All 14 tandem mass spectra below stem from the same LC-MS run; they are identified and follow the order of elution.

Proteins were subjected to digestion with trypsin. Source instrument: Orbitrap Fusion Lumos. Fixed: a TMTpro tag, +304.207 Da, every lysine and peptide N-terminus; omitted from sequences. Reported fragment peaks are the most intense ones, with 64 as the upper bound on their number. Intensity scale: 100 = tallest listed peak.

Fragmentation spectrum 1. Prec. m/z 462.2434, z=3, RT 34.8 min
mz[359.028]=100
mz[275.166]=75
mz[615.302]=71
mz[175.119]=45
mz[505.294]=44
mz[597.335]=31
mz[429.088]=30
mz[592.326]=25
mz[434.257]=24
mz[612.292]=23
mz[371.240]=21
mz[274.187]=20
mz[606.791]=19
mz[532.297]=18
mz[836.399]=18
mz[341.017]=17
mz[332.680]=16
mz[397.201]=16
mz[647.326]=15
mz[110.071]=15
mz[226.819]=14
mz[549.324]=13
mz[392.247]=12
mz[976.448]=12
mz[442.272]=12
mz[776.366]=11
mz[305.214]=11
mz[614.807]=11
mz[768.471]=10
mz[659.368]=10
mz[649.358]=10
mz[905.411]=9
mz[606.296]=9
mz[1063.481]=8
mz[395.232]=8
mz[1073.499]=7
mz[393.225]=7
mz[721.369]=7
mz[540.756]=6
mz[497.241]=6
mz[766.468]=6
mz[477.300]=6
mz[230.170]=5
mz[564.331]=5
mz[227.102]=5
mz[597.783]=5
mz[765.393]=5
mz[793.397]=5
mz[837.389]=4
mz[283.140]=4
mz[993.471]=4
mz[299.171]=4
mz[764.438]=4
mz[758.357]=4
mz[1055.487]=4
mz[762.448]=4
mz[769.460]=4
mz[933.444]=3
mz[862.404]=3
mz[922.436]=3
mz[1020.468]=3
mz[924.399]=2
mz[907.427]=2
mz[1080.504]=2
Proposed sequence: SAEEDAFRR 99%
Fragment assignments: 175.119 y1+; 549.324 y4+; 275.166 y4++; 332.680 y5++; 793.397 y6+; 397.201 y6++; 922.436 y7+; 993.471 y8+; 497.241 y8++; 392.247 b1+; 592.326 b3+; 721.369 b4+; 836.399 b5+; 907.427 b6+; 532.297 y4-NH3+; 647.326 y5-NH3+; 776.366 y6-NH3+; 905.411 y7-NH3+; 976.448 y8-NH3+; 564.331 a3+; 305.214 tag ion

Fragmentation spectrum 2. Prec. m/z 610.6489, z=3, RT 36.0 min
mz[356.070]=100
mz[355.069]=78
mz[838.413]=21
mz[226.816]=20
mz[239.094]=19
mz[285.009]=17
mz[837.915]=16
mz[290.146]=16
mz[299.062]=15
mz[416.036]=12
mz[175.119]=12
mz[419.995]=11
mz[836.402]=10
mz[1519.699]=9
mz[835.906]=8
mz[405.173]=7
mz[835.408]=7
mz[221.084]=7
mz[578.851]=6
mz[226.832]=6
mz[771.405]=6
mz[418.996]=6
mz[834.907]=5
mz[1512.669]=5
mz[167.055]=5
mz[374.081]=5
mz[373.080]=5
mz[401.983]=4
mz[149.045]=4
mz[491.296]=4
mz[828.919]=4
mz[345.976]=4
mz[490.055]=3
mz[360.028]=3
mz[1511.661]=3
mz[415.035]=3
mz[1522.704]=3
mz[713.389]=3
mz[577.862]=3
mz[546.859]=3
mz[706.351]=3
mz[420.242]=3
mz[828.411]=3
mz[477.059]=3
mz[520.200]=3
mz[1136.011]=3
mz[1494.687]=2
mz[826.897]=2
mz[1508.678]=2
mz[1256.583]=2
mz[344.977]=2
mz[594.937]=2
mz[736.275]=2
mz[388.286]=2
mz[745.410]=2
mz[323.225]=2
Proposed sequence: DKEISEDDDR 90%
Fragment assignments: 175.119 y1+; 290.146 y2+; 405.173 y3+; 520.200 y4+; 736.275 y6+; 420.242 b1+; 491.296 b3++; 713.389 b7++; 828.411 b9++; 828.919 b9++ M+1

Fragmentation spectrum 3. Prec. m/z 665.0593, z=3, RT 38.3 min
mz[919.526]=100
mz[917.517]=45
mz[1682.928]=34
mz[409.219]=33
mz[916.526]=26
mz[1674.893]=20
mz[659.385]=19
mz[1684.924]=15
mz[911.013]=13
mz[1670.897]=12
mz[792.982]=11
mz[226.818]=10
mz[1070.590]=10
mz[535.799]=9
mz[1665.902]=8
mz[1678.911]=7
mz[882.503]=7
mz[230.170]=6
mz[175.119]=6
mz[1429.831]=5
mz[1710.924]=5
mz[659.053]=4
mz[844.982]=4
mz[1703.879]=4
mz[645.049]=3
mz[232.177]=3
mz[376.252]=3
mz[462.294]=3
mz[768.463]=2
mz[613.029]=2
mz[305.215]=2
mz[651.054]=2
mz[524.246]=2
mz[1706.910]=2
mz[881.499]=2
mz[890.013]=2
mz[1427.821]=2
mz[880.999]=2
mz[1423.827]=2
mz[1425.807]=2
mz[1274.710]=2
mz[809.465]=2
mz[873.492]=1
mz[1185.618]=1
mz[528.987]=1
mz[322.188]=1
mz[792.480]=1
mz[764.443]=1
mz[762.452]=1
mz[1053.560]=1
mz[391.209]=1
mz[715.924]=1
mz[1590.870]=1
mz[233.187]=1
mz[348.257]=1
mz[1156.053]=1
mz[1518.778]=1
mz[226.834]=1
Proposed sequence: AKDKNDSFR 99%
Fragment assignments: 175.119 y1+; 322.188 y2+; 409.219 y3+; 524.246 y4+; 1070.590 y6+; 535.799 y6++; 1185.618 y7+; 809.465 y8++; 376.252 b1+; 462.294 b3++; 792.982 b6++; 391.209 y3-H2O+; 1053.560 y6-NH3+; 348.257 a1+; 659.053 p-H2O+++; 659.385 p-NH3+++; 305.215 tag ion

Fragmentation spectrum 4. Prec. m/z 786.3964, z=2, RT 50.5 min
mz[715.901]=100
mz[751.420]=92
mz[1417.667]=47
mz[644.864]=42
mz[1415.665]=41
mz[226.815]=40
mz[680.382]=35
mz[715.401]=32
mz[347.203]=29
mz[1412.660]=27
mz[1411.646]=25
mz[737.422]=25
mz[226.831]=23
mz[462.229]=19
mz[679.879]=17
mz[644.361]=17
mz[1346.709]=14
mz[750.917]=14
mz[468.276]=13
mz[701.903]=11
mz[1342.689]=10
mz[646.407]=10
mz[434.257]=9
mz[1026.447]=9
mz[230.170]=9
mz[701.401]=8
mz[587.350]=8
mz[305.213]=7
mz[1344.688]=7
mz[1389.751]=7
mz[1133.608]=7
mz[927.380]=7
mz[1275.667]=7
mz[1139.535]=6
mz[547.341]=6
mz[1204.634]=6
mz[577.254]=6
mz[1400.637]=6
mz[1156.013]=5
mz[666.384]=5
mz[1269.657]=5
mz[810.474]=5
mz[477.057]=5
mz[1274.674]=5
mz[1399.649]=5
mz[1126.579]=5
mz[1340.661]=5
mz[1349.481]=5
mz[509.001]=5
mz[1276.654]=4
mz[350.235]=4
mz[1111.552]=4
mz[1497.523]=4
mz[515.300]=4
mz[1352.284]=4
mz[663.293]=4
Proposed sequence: ELVYGEDDATR 90%
Fragment assignments: 347.203 y3+; 462.229 y4+; 577.254 y5+; 434.257 b1+; 547.341 b2+; 646.407 b3+; 305.213 tag ion

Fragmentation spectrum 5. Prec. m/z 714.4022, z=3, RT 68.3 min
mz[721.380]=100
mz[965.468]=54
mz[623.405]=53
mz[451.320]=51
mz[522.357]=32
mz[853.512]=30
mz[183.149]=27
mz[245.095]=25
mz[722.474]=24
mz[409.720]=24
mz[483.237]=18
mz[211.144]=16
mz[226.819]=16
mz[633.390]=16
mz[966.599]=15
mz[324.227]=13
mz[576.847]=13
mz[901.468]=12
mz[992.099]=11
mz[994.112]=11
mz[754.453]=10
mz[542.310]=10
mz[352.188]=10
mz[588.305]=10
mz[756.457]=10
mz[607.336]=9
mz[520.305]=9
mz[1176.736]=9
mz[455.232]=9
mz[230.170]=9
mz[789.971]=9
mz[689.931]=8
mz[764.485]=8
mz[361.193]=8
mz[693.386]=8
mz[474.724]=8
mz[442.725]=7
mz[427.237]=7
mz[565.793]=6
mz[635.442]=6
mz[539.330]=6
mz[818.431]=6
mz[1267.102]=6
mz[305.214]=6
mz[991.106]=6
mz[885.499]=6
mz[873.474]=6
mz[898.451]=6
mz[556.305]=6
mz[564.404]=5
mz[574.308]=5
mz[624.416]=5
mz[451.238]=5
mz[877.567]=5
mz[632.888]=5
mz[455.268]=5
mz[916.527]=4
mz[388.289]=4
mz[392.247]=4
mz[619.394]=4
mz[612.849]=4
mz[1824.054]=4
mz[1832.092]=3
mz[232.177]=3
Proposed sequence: SQSNPM[+15.9949]PIIMVTAK 99%
Fragment assignments: 451.320 y1+; 522.357 y2+; 623.405 y3+; 722.474 y4+; 853.512 y5+; 966.599 y6+; 1176.736 y8+; 392.247 b1+; 520.305 b2+; 607.336 b3+; 721.380 b4+; 818.431 b5+; 965.468 b6+; 901.468 b6-CH4SO+; 693.386 a4+; 183.149 int PI-CO; 211.144 int PI; 245.095 int PM[+15.9949]; 324.227 int PII; 455.232 int PM[+15.9949]PI; 455.268 int PIIM; 305.214 tag ion

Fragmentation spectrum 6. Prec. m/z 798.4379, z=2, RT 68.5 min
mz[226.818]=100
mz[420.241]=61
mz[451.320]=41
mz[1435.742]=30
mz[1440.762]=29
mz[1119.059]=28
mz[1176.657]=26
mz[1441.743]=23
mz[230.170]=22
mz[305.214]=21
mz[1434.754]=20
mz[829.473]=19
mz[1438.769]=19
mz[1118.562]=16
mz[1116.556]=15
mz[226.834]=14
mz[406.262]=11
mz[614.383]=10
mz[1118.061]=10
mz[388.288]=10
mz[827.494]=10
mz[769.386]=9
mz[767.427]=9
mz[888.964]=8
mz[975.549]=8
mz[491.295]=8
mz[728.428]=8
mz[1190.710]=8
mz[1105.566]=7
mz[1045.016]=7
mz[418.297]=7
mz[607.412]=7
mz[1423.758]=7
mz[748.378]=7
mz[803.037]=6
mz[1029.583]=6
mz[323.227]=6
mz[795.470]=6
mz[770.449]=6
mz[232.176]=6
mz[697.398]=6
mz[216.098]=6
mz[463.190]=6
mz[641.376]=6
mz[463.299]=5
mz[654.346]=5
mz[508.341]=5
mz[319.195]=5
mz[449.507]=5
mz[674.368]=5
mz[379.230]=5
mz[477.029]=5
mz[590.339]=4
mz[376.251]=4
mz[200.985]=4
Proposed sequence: WYDGYGVK 90%
Fragment assignments: 451.320 y1+; 607.412 y3+; 827.494 y5+; 1105.566 y7+; 491.295 b1+; 654.346 b2+; 769.386 b3+; 463.299 a1+; 305.214 tag ion

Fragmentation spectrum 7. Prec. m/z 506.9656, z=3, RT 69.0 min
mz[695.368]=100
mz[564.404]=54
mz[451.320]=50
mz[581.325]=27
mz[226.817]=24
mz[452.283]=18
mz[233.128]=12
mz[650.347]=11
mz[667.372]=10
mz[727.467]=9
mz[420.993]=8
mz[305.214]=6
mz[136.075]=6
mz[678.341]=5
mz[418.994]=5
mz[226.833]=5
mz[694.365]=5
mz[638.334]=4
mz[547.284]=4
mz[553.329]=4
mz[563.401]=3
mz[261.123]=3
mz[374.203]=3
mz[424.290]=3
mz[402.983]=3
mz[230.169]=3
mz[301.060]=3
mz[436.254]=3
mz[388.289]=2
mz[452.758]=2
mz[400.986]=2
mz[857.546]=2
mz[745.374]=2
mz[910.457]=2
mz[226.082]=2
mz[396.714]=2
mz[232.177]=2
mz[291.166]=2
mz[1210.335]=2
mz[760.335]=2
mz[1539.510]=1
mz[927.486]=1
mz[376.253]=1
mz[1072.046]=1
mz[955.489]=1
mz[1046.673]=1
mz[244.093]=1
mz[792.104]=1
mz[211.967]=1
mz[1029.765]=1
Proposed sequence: FENPYLK 99%
Fragment assignments: 451.320 y1+; 564.404 y2+; 727.467 y3+; 452.283 b1+; 581.325 b2+; 695.368 b3+; 955.489 b5+; 678.341 b3-NH3+; 424.290 a1+; 553.329 a2+; 667.372 a3+; 927.486 a5+; 226.082 int EN-H2O; 233.128 int PY-CO; 244.093 int EN; 261.123 int PY; 136.075 imm. Y; 305.214 tag ion

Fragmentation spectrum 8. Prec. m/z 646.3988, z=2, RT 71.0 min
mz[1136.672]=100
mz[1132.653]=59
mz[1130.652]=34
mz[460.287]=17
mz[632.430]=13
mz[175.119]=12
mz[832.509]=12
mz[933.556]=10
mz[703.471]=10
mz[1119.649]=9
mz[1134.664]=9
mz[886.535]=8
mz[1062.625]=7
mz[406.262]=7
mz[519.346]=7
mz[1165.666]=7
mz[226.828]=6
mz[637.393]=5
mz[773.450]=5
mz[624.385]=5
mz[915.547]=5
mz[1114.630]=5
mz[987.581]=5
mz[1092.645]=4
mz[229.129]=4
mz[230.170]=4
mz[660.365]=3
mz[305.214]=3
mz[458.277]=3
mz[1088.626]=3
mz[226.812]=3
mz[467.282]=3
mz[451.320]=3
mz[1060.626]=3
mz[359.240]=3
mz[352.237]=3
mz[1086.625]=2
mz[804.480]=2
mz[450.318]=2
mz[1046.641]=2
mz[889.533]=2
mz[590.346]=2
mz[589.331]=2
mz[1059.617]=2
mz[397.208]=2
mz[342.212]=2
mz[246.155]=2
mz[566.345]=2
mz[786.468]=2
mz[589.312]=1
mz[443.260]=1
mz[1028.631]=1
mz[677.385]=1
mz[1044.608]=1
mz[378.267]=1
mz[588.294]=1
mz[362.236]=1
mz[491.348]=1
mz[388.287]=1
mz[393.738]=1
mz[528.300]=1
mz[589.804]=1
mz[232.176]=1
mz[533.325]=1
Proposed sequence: TLLAETLAR 99%
Fragment assignments: 175.119 y1+; 246.155 y2+; 359.240 y3+; 460.287 y4+; 589.331 y5+; 660.365 y6+; 773.450 y7+; 886.535 y8+; 406.262 b1+; 519.346 b2+; 632.430 b3+; 703.471 b4+; 832.509 b5+; 933.556 b6+; 1046.641 b7+; 229.129 y2-NH3+; 342.212 y3-NH3+; 443.260 y4-NH3+; 915.547 b6-H2O+; 1028.631 b7-H2O+; 378.267 a1+; 491.348 a2+; 637.393 p-H2O++; 305.214 tag ion

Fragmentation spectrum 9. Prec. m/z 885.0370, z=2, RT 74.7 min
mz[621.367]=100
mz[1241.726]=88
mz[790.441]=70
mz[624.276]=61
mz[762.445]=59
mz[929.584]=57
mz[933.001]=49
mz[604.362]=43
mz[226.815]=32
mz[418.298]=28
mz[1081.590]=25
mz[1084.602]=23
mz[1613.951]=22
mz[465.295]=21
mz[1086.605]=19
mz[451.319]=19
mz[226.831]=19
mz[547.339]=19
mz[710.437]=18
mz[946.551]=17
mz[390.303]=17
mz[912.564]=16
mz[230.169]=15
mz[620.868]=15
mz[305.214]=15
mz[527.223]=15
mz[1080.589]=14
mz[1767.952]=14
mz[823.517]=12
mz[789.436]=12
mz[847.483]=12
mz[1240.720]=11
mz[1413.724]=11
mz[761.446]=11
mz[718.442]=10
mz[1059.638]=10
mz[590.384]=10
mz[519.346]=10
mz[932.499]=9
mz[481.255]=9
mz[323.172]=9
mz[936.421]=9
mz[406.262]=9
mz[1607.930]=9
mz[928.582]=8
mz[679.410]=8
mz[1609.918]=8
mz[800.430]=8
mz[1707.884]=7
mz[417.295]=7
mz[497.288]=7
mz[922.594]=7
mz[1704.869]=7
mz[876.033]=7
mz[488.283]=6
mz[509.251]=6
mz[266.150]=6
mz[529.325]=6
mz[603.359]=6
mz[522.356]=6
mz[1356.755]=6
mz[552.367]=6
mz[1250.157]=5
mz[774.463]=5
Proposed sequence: TLAQEVLGTTK 90%
Fragment assignments: 451.319 y1+; 552.367 y2+; 710.437 y4+; 823.517 y5+; 922.594 y6+; 406.262 b1+; 519.346 b2+; 590.384 b3+; 718.442 b4+; 847.483 b5+; 946.551 b6+; 1059.638 b7+; 876.033 p-H2O++; 305.214 tag ion
Looks chimeric with: IEGWPPAGWDPSQPPQKR (3+), giving 547.339 b2+; 604.362 b3+; 790.441 b4+; 929.584 y5+; 1241.726 y8+; 1356.755 y9+; 1767.952 y13+

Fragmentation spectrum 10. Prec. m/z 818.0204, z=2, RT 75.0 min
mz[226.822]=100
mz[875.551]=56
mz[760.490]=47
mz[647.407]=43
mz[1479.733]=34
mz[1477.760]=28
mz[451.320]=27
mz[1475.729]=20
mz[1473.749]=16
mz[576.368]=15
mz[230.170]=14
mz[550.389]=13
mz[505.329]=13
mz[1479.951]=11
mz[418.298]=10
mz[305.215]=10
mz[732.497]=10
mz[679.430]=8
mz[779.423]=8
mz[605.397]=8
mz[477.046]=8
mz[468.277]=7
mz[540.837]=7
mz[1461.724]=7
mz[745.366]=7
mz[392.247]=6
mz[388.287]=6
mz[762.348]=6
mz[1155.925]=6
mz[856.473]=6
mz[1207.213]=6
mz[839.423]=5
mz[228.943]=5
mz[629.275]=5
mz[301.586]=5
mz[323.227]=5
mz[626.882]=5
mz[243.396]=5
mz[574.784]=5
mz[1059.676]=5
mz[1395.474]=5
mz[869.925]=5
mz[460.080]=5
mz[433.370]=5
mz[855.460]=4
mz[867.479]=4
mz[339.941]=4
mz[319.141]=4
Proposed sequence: SLAAIPVEVK 99%
Fragment assignments: 451.320 y1+; 550.389 y2+; 679.430 y3+; 875.551 y5+; 1059.676 y7+; 392.247 b1+; 505.329 b2+; 576.368 b3+; 647.407 b4+; 760.490 b5+; 732.497 a5+; 305.215 tag ion

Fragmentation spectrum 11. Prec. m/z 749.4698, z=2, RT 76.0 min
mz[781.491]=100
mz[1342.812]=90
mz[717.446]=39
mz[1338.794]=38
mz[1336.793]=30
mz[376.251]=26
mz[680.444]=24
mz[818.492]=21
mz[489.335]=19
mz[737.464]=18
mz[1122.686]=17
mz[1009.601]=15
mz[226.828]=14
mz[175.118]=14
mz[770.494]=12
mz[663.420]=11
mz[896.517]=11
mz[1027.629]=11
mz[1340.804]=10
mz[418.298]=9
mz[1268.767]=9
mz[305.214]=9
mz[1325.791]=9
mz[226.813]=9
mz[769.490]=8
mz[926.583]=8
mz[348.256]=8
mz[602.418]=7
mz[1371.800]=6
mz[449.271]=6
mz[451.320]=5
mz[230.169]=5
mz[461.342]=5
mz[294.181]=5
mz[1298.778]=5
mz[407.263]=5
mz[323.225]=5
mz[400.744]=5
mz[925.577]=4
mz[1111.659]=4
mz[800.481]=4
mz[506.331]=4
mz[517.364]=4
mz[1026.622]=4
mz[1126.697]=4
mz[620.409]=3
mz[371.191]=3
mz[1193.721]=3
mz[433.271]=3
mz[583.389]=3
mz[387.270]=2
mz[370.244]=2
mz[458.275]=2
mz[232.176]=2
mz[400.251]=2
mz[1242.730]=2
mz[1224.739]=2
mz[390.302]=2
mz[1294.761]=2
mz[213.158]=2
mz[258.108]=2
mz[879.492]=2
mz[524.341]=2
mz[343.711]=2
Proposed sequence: AIIDTPPVLVR 99%
Fragment assignments: 175.118 y1+; 387.270 y3+; 583.389 y5+; 680.444 y6+; 781.491 y7+; 896.517 y8+; 1009.601 y9+; 1122.686 y10+; 376.251 b1+; 489.335 b2+; 602.418 b3+; 717.446 b4+; 818.492 b5+; 1111.659 b8+; 1224.739 b9+; 370.244 y3-NH3+; 663.420 y6-NH3+; 879.492 y8-NH3+; 800.481 b5-H2O+; 348.256 a1+; 461.342 a2+; 213.158 int VL; 294.181 int PPV; 407.263 int PPVL; 506.331 int PPVLV; 305.214 tag ion

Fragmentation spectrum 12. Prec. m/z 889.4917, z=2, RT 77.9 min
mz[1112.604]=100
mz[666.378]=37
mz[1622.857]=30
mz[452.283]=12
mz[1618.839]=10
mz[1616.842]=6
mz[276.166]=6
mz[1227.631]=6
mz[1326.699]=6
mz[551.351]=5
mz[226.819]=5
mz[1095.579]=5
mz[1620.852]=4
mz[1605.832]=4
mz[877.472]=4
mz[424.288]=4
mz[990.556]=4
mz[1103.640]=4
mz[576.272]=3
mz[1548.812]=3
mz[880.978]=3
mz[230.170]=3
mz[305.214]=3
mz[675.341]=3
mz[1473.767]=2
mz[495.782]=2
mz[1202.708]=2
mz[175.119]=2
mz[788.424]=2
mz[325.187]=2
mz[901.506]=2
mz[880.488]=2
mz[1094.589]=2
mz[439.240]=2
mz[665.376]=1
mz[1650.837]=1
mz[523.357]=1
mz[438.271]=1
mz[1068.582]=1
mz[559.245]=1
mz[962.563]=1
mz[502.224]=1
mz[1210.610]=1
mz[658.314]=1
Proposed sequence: FVDPNLLVGNETR 99%
Fragment assignments: 175.119 y1+; 276.166 y2+; 576.272 y5+; 675.341 y6+; 788.424 y7+; 901.506 y8+; 1112.604 y10+; 1227.631 y11+; 1326.699 y12+; 452.283 b1+; 551.351 b2+; 666.378 b3+; 877.472 b5+; 990.556 b6+; 1103.640 b7+; 1202.708 b8+; 502.224 y4-NH3+; 559.245 y5-NH3+; 658.314 y6-NH3+; 1094.589 y10-H2O+; 1095.579 y10-NH3+; 1210.610 y11-NH3+; 424.288 a1+; 523.357 a2+; 962.563 a6+; 880.488 p-H2O++; 880.978 p-NH3++; 325.187 int PNL; 438.271 int PNLL; 305.214 tag ion

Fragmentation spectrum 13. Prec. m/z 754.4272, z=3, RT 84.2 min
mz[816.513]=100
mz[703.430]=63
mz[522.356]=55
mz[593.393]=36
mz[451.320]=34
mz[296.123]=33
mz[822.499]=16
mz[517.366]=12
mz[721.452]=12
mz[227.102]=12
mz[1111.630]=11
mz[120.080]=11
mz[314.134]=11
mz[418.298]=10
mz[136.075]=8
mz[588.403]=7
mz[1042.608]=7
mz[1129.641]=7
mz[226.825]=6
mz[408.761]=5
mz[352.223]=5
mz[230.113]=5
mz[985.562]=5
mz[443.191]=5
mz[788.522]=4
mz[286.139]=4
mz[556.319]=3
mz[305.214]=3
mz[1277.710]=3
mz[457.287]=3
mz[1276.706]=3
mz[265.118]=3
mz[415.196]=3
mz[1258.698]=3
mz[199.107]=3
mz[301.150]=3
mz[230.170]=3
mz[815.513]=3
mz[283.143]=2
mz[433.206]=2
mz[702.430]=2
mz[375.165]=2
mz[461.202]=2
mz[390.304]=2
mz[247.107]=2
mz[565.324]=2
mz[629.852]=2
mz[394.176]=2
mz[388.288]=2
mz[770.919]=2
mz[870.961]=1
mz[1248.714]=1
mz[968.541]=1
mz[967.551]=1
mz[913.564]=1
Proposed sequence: LVADLPESFYTQAAK 99%
Fragment assignments: 451.320 y1+; 522.356 y2+; 593.393 y3+; 721.452 y4+; 822.499 y5+; 985.562 y6+; 418.298 b1+; 517.366 b2+; 588.403 b3+; 703.430 b4+; 816.513 b5+; 913.564 b6+; 1042.608 b7+; 1129.641 b8+; 1276.706 b9+; 967.551 y6-H2O+; 968.541 y6-NH3+; 770.919 y11-H2O++; 1111.630 b8-H2O+; 1258.698 b9-H2O+; 390.304 a1+; 788.522 a5+; 1248.714 a9+; 199.107 int PE-CO; 227.102 int PE; 230.113 int TQ; 247.107 int YT-H2O; 265.118 int YT; 286.139 int VAD; 296.123 int PES-H2O; 301.150 int TQA; 314.134 int PES; 461.202 int PESF; 120.080 imm. F; 136.075 imm. Y; 305.214 tag ion; 1277.710 b9+ M+1

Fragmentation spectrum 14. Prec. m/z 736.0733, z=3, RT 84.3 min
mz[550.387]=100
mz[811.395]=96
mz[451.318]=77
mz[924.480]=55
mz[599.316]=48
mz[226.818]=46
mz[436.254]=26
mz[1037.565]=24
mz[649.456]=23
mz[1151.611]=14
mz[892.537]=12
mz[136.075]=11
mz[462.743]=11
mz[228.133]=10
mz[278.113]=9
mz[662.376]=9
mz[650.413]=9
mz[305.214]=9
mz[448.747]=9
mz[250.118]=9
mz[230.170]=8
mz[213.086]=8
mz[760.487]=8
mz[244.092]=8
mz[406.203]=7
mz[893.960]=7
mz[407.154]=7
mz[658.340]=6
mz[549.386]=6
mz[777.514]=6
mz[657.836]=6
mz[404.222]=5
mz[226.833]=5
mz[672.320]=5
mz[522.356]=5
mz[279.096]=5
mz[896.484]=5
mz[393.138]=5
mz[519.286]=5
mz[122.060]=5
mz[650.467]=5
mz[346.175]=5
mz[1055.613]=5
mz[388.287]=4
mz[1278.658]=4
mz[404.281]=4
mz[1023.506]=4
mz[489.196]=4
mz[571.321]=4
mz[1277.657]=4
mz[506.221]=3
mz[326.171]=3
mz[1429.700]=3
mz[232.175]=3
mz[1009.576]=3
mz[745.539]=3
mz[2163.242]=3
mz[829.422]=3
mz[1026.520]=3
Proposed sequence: MYPDILNYDQVVK 99%
Fragment assignments: 451.318 y1+; 550.387 y2+; 649.456 y3+; 777.514 y4+; 892.537 y5+; 1055.613 y6+; 436.254 b1+; 599.316 b2+; 811.395 b4+; 924.480 b5+; 1037.565 b6+; 1151.611 b7+; 1429.700 b9+; 760.487 y4-NH3+; 571.321 a2+; 896.484 a5+; 213.086 int PD; 228.133 int LN; 244.092 int DQ; 250.118 int NY-CO; 278.113 int NY; 279.096 int YD; 326.171 int PDI; 393.138 int NYD; 407.154 int YDQ; 506.221 int LNYD; 136.075 imm. Y; 305.214 tag ion